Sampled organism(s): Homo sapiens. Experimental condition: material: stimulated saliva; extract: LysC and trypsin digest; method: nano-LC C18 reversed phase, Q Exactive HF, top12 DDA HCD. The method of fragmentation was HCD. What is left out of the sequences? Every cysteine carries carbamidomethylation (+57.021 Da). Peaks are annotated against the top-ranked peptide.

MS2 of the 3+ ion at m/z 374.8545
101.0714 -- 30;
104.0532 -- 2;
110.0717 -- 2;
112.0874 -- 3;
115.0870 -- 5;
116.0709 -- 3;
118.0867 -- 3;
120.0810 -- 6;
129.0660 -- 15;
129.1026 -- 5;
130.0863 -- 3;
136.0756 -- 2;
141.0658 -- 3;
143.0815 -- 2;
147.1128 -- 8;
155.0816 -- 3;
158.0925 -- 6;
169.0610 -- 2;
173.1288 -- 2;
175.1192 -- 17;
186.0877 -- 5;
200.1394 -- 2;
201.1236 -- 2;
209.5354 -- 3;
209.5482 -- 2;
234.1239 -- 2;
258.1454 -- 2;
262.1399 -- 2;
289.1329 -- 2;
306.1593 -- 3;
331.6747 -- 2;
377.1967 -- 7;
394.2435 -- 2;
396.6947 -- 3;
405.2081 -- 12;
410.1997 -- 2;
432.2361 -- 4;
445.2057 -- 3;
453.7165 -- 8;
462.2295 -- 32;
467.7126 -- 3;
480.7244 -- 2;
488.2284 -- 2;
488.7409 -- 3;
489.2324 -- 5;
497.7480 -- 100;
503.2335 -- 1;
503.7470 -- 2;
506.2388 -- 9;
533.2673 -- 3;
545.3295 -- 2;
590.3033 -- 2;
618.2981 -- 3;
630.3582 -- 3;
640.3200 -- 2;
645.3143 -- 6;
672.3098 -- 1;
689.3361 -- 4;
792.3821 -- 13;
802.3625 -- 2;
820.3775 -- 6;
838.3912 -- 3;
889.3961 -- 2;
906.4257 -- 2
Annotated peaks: y1 = 175.12, y2 = 306.16, y3 = 377.20, y4 = 506.24, y5²⁺ = 331.67, y6²⁺ = 405.21, y7²⁺ = 462.23, y8²⁺ = 497.75, y9²⁺ = 533.27, b2 = 129.07, y1-NH3 = 158.09, y2-NH3 = 289.13, y4-H2O = 488.23, y5-NH3 = 645.31, y6-NH3 = 792.38, y6-NH3²⁺ = 396.69, y7-NH3 = 906.43, y7-NH3²⁺ = 453.72, y8-H2O²⁺ = 488.74, y8-NH3²⁺ = 489.23, a2 = 101.07, internal AA-CO = 115.09, internal AA = 143.08, internal AN = 186.09, immonium M = 104.05, immonium R-NH3 = 112.09, immonium F = 120.08
Call: GAANFREAMR (prob. 0.99)
Mods: none | Elemental formula: C46H75N17O14S | Theoretical neutral mass: 1121.5400 Da | Mass error: +1.5 ppm | Cleavages seen: 9 of 9 | Protein match: Alpha-enolase (ENO1, P06733) | Position in protein: 174-183 | Taxon: Homo sapiens | Stretches of unproven order: none